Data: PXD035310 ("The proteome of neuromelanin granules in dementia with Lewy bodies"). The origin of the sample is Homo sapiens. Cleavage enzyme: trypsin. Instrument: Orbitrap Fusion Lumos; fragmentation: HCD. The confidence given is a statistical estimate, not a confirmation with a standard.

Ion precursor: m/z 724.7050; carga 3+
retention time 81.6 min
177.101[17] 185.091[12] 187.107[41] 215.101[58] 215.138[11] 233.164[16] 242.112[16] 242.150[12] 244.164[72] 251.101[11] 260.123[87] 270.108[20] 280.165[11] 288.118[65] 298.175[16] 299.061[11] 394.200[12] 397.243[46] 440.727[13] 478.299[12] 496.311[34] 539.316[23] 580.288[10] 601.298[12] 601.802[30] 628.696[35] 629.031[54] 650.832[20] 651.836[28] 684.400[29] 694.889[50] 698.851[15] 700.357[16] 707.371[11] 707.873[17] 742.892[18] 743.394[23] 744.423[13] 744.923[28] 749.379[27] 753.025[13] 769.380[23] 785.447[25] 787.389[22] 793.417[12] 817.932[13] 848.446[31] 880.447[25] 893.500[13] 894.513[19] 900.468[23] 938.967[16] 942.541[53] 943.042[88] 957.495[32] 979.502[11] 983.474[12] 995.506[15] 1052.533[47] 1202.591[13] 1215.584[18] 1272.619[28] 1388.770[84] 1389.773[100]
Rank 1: [Carbamidomethyl]-DKITGQSLGYGFVNYIDPK
Confidence: less likely, 25%
Other contenders: DK[Carbamidomethyl]ITGQSLGYGFVNYIDPK (less likely, 15%); D[Carbamidomethyl]KITGQSLGYGFVNYIDPK (less likely, 15%); other (about even, 45%)
Positional isomers that this scan does not fully resolve.
Measured neutral mass: 2171.093 Da
Assignments, taking the likeliest candidate: 244.16 -> y2 | 394.20 -> b7^2 | 580.29 -> b11-18^2 | 700.36 -> b6 | 749.38 -> y6 | 769.38 -> b14^2 | 787.39 -> b7 | 848.45 -> y7 | 900.47 -> b8 | 957.50 -> b9 | 995.51 -> y8 | 1052.53 -> y9 | 1272.62 -> y11